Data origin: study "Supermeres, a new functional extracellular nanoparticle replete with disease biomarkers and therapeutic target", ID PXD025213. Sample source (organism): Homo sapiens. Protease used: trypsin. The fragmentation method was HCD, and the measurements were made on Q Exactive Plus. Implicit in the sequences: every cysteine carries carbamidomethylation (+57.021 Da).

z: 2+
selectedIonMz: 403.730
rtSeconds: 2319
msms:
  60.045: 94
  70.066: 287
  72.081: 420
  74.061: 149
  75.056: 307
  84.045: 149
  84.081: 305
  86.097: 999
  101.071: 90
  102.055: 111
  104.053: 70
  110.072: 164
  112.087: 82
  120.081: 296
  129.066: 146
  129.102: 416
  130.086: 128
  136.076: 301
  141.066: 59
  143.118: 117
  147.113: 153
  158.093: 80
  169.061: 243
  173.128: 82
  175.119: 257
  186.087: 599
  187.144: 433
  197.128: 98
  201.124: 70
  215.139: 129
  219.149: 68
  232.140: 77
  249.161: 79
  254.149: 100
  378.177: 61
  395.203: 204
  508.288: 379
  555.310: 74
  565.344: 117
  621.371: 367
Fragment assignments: 175.119 y1, 232.140 y2, 395.203 y3, 508.288 y4, 621.371 y5, 186.087 b2, 378.177 y3-NH3, 169.061 b2-NH3, 158.093 a2, 84.045 Q-NH3 immonium, 86.097 L/I immonium, 101.071 Q immonium, 112.087 R-NH3 immonium, 136.076 Y immonium
Interpretation: GQILYGR
Chance of being right: 0.98
Theoretical neutral mass: 805.4446 Da; Share of listed intensity explained: 47%; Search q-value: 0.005; Order not fixed by the main ion series: G1-Q2